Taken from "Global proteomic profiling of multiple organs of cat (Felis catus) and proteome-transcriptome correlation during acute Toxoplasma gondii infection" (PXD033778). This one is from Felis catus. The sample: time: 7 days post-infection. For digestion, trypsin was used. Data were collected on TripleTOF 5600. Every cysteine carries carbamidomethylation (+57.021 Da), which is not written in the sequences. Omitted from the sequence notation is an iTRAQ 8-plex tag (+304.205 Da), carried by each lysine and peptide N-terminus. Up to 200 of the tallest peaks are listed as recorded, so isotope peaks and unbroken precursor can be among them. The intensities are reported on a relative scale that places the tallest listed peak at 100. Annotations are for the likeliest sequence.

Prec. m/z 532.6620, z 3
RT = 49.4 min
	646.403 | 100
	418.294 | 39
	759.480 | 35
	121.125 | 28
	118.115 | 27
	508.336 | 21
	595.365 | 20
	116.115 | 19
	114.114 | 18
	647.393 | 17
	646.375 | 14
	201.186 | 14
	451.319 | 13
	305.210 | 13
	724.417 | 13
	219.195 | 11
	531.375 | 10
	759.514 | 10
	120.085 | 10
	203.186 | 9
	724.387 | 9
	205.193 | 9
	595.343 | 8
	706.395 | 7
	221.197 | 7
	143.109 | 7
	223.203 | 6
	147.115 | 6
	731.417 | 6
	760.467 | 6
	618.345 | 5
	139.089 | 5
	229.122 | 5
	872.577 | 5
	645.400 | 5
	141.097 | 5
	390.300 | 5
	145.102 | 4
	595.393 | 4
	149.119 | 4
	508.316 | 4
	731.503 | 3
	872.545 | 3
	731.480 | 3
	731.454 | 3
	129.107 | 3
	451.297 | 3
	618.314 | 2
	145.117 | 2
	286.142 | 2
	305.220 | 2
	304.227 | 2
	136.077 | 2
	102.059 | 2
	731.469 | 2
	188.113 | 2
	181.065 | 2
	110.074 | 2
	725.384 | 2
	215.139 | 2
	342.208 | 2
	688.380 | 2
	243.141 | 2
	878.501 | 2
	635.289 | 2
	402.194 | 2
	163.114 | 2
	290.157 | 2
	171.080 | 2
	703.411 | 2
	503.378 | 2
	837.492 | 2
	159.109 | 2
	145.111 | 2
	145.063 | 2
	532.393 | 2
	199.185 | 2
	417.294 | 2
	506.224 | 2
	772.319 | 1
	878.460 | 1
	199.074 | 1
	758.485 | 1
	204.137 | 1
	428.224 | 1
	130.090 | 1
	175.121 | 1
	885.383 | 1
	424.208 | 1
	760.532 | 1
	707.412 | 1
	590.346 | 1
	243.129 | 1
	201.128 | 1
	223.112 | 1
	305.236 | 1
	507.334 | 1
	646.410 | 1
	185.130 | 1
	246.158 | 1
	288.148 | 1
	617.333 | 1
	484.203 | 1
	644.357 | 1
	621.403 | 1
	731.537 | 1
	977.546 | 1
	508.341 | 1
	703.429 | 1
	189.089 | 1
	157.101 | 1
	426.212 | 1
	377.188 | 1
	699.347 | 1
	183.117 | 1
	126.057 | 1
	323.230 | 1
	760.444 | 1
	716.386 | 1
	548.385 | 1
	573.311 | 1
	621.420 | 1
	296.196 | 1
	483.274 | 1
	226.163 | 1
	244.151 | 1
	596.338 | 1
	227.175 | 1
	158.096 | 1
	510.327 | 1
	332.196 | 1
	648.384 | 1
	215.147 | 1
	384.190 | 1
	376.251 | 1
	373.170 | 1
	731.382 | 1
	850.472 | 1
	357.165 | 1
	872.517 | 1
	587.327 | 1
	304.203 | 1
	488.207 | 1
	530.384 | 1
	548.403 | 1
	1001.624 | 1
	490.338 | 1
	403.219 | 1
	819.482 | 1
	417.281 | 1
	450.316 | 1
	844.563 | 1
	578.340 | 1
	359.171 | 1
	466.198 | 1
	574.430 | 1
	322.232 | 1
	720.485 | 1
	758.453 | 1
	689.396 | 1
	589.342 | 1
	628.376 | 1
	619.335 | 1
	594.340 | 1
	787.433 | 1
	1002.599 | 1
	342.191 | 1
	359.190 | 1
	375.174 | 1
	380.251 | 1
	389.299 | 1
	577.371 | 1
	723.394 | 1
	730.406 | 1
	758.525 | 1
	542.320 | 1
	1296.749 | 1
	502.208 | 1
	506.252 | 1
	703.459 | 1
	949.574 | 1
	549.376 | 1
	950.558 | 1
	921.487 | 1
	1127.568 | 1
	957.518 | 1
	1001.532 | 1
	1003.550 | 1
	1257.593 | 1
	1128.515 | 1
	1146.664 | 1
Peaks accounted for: {"451.319": "y1", "226.163": "y1++", "508.336": "y2", "595.365": "y3", "724.417": "y4", "837.492": "y5", "950.558": "y6", "418.294": "b1", "646.403": "b3", "759.480": "b4", "872.577": "b5", "1001.624": "b6", "246.158": "y2-NH3++", "578.340": "y3-NH3", "706.395": "y4-H2O", "819.482": "y5-H2O", "390.300": "a1", "503.378": "a2", "227.175": "int(LI)", "305.210": "cleaved tag", "114.114": "reporter ion", "116.115": "reporter ion", "118.115": "reporter ion"}
What it could be:
1. ILDLIESGK [0.99]
Molecular formula: C58[13C]14H126N16[15N]2O21; Theoretical neutral mass: 1594.9755 Da; Precursor error: -7.1 ppm; Backbone bonds with an ion: 7 of 8; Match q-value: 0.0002; Observed mass: 1594.964 Da; Order not shown by the fragments: L2-D3